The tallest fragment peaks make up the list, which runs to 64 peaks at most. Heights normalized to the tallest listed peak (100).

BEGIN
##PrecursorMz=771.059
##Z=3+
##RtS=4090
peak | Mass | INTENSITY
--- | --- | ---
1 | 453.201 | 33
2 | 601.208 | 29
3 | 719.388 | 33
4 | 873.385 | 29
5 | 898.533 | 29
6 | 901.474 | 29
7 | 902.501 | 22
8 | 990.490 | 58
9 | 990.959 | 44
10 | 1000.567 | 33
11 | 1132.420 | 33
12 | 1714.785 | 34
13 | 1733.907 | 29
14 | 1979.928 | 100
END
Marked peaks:
- 990.490: b9
- 1979.928: b18
First choice: DVPITMIYGANTWIDTSTGKK (uncertain, 60%)

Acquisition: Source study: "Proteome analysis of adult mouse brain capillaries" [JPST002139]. Organism(s): Mus musculus. Experimental condition: time: adult. Digestion of the proteins employed trypsin. Spectra from TripleTOF 5600.